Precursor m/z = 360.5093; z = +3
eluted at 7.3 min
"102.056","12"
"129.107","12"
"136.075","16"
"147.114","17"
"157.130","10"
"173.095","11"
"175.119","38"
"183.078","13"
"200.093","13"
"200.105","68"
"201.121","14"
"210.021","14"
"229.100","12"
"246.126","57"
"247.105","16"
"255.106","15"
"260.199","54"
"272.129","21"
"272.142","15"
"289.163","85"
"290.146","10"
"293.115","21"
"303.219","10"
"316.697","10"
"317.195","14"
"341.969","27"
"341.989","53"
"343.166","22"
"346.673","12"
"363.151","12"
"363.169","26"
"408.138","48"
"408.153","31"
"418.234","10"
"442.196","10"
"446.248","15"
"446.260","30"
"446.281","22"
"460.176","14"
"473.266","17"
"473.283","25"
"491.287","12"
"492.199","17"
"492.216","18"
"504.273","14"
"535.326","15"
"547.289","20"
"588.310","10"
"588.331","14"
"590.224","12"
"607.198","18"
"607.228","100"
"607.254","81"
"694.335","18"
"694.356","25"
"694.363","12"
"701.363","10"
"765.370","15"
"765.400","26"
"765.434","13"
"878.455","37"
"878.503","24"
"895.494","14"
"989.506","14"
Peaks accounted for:
ion	m/z
y1 +R	175.119
y2 +N	289.163
y4 +IA	473.283
y5 +D	588.310
b2 +AQ	200.105
b3 +Y	363.169
b4 +E	492.216
b5 +D	607.228
y3-17	343.166
b2-17	183.078
int(YED)	408.138
imm(E)	102.056
imm(Y)	136.075
Candidate sequences:
#1 AQYEDIANR: 0.99
Error: +1.6 ppm | Intensity explained: 32% | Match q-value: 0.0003 | Order taken from the database: A1-Q2, I6-A7

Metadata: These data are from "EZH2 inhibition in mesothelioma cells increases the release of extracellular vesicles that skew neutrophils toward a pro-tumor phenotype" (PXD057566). The sample comes from Homo sapiens. Conditions of this sample: strain: MSTO-211H; health: malignant pleural mesothelioma; material: spheroid cell lysate; treatment: EPZ-6438 (tazemetostat); dose: 10 µM; time: 72 h; setting: multicellular spheroids; method: micro-LC C18, TripleTOF 5600+, positive mode. The proteins had been digested by trypsin.